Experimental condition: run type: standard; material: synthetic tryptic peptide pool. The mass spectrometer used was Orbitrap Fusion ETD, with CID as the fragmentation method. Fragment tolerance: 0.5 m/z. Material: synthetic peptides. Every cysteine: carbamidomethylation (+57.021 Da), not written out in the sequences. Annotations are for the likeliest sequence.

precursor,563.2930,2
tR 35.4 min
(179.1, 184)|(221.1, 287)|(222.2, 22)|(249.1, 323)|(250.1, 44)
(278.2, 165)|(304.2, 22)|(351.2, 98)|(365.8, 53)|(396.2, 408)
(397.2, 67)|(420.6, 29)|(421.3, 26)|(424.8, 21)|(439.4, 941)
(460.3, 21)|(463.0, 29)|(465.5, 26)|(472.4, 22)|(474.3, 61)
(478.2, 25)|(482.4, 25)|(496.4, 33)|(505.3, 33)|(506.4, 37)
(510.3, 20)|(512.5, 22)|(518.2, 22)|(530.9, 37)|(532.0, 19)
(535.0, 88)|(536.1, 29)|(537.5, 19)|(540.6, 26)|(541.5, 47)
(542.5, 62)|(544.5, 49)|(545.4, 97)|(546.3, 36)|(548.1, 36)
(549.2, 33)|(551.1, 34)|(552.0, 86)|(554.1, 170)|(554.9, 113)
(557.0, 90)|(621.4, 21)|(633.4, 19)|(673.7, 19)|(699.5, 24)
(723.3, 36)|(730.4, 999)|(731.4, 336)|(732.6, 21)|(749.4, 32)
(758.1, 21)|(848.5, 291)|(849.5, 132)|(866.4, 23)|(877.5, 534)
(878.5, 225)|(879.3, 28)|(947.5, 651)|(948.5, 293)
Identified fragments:
179.1	y1 +C
278.2	y2 +V
505.3	y4 +KV
633.4	y5 +Q
730.4	y6 +P
365.8	y6++
877.5	y7 +F
439.4	y7++
249.1	b2 +TF
396.2	b3 +F
621.4	b5 +PQ
749.4	b6 +K
848.5	b7 +V
947.5	b8 +V
221.1	a2
554.1	parent-H2O++
397.2	b3 M+1
731.4	y6 M+1
849.5	b7 M+1
878.5	y7 M+1
948.5	b8 M+1
Proposed peptide: TFFPQKVVC
Reliability: confident, 99%
Modifications: only the fixed ones | Chemical formula: C53H80N12O13S | Calculated mass: 1124.5689 Da | Precursor mass error: +2.3 ppm | Matched intensity: 79% | Backbone bonds with an ion: 7 of 8 | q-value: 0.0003 | Measured neutral mass: 1124.571 Da | Specificity: one end was not made by the enzyme | Residues the ladder does not order: T1-F2